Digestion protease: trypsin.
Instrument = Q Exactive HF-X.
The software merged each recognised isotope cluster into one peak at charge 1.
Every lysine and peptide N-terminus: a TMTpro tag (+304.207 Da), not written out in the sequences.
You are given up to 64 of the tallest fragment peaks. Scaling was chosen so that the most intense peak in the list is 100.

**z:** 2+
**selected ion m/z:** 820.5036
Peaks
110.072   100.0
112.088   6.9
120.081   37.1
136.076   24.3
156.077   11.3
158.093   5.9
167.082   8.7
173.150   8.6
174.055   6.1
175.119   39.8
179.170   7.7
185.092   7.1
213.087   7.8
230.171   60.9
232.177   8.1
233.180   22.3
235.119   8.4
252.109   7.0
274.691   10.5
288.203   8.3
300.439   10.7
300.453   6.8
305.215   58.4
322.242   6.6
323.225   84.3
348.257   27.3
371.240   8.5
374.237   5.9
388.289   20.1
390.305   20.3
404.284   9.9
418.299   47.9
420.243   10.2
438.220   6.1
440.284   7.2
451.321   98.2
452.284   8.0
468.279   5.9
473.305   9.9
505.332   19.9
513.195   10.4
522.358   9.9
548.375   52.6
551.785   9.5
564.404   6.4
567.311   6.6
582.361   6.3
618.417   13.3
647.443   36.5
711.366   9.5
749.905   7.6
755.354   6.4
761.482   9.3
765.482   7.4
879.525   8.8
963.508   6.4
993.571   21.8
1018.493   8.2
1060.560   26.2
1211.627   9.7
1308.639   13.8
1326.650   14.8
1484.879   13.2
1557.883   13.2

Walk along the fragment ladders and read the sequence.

The precursor has m/z 820.5036 and charge 2+, which gives a neutral mass of 1638.993 Da.

y ladder as read from the C-terminus, with water plus a proton (19.018) as the base:
y1 451.321: +432.303 = K(+304.21)
y3 647.443: +196.122 = a gap (could be P + V, in either order)
y4 761.482: +114.039 = N
Taking the last y ion from MH+ leaves 878.52 = residues left unassigned

Start at 1.007 (a proton) and follow the b series from the N-terminus:
b1 418.299: +417.292 = L/I with the terminal +304.21
b2 505.332: +87.033 = S
b3 618.417: +113.085 = L/I
b4 765.482: +147.065 = F
b5 879.525: +114.043 = N
b6 993.571: +114.046 = N
From the end of the b ladder to the whole peptide (MH+, less water): 628.42 = residues left unassigned

These steps get as far as LSLFNN<gap 196.122>K, leaving the gaps open. Each L may be isoleucine.

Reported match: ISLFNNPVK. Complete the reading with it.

196.122: PV, 196.121 by calculation
Total: 1638.995 Da calculated, 1638.993 Da from the precursor.

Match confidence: 0.99
Matched peaks: 120.081 imm. F, 305.215 whole tag, 390.305 a1+, 418.299 b1+, 451.321 y1+, 505.332 b2+, 618.417 b3+, 647.443 y3+, 761.482 y4+, 765.482 b4+, 879.525 b5+, 993.571 b6+